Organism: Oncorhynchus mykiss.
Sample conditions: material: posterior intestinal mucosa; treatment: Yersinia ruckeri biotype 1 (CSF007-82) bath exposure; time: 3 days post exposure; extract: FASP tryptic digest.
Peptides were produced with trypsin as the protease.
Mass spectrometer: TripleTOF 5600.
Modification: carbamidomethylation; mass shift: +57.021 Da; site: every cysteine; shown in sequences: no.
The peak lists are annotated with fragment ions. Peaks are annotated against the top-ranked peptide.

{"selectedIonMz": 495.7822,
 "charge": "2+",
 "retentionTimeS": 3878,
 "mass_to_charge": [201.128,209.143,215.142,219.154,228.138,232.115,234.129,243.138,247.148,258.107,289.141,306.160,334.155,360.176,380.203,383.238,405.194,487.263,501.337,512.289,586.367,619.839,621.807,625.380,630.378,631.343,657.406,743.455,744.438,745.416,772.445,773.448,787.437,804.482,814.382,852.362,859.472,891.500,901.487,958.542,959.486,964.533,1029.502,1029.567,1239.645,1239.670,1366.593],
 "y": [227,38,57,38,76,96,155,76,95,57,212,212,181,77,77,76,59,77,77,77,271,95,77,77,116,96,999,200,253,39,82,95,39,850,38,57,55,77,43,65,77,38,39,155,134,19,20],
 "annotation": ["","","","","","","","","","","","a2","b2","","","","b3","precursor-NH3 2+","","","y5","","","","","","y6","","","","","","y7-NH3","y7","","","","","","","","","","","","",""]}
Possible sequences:
- WFAGLQIR: strong, 85%
- something unlisted: very weak, 15%
Mods: none
Formula: C48H71N13O10
Precursor error: +5.2 ppm
Explained intensity: 44%
Backbone bonds with an ion: 3 of 7
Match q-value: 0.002